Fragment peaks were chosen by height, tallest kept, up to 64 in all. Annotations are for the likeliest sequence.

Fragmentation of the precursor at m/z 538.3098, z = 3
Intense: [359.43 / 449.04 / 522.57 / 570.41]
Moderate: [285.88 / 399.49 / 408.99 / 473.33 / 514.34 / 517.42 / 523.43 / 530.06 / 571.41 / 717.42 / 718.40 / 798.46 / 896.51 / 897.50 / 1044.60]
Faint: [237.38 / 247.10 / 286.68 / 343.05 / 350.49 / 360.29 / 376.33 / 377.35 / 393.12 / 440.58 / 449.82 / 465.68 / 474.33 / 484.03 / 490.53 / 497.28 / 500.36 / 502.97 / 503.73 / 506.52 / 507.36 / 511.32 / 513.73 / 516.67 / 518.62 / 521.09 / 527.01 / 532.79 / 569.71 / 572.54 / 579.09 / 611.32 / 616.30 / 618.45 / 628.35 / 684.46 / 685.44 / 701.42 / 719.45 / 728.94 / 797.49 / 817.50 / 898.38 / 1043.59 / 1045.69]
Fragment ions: 285.88 [y3 2+ or b3 2+], 359.43 [y4 2+ or b1], 376.33 [y1], 377.35 [y1 isotope], 399.49 [b5 2+], 408.99 [y5 2+], 449.04 [b6 2+], 473.33 [y2 or b2], 522.57 [y7 2+ or b7 2+], 570.41 [y3 or b3], 684.46 [b4], 717.42 [y4], 797.49 [b5], 896.51 [b6]
Putative IDs:
* [+229.1629]-ENPNLVM[+15.9949]PPK[+229.1629]	0.99
PTMs: a TMT 6/10/11-plex tag on the N-terminus, oxidation on M7 and a TMT 6/10/11-plex tag on K10; Mass error: +1.0 ppm; Explained intensity: 62%; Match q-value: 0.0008; Protein: Protein flightless-1 homolog (FLII, Q13045); Residues: 372-381; Taxon: Homo sapiens; Neutral mass: 1611.908 Da; Residues whose order the peaks leave open: E1-N4, M7-P9

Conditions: Sample origin: Homo sapiens. Experimental condition: run type: fraction series; strain: Jurkat; material: cells; health: T-cell acute lymphoblastic leukemia cell line; time: 4 hours; tmt channels: vehicle (DMSO) x3, ALV1 1 µM, ALV2 1 µM; fraction: 24. enzyme=trypsin. MS instrument: Orbitrap Fusion Lumos | fragmentation: CID. Low-resolution MS/MS; allow 0.5 m/z on fragment masses.